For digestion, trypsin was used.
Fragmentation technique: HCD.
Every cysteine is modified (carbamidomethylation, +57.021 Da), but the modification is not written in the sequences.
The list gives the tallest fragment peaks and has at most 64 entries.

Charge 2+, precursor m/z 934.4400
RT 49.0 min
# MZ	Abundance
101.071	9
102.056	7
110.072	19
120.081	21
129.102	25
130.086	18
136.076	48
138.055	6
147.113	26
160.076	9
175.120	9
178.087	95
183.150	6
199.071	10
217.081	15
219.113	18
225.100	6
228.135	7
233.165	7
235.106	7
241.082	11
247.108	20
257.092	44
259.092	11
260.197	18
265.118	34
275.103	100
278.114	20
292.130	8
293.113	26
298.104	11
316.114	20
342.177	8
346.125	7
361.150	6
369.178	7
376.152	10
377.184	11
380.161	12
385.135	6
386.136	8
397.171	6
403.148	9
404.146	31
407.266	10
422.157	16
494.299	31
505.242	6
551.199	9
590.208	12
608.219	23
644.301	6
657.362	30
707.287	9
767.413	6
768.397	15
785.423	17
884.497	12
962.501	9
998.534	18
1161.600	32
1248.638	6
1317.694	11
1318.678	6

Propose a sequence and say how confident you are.
[+42.0106]-YSEEGVYNVQYSFIK [almost certain, 99%]

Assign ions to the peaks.
147.113 y1 +K; 260.197 y2 +I; 407.266 y3 +F; 494.299 y4 +S; 657.362 y5 +Y; 785.423 y6 +Q; 884.497 y7 +V; 998.534 y8 +N; 1161.600 y9 +Y; 1317.694 y11 +GV; 293.113 b2 +[+42.0106]-YS; 422.157 b3 +E; 551.199 b4 +E; 608.219 b5 +G; 707.287 b6 +V; 129.102 y1-H2O; 130.086 y1-NH3; 767.413 y6-H2O; 768.397 y6-NH3; 275.103 b2-H2O; 404.146 b3-H2O; 590.208 b5-H2O; 178.087 a1; 265.118 a2; 199.071 int(SE-H2O); 217.081 int(SE); 228.135 int(VQ); 235.106 int(SF); 241.082 int(EE-H2O); 259.092 int(EE); 278.114 int(YN); 292.130 int(QY); 298.104 int(EEG-H2O); 316.114 int(EEG); 342.177 int(NVQ); 346.125 int(SEE); 377.184 int(VYN); 403.148 int(SEEG); 505.242 int(YNVQ); 101.071 imm(Q); 102.056 imm(E); 120.081 imm(F); 136.076 imm(Y)

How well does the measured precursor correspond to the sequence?
Calculated m/z 934.4411 implies an error of -1.1 ppm.

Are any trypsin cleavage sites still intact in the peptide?
There are none.